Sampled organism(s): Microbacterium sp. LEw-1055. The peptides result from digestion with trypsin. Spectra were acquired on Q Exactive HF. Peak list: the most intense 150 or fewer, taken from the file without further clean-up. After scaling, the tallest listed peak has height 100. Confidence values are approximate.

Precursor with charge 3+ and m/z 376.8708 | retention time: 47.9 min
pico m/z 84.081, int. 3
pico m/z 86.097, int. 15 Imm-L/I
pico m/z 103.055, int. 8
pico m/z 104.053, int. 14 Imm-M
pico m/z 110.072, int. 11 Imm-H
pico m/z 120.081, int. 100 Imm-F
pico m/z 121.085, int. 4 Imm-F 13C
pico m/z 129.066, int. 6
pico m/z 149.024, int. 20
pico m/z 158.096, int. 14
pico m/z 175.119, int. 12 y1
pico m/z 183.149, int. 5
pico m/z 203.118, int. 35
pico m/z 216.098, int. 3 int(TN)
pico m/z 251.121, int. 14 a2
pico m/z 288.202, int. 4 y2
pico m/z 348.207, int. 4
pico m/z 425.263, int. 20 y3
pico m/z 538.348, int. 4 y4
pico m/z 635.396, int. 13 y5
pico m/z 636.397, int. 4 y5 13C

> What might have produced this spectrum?
FMTNPIHIR (confident)

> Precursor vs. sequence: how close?
From the calculated m/z, 376.8709, an error of -0.4 ppm follows.

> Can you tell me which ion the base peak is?
Ion: Imm-F. m/z: 120.081. Corresponds to the immonium ion of phenylalanine.

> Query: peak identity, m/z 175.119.
At m/z 175.119: y1, corresponding to the last residue (R), charge 1+.

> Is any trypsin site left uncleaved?
Missed cleavages: none.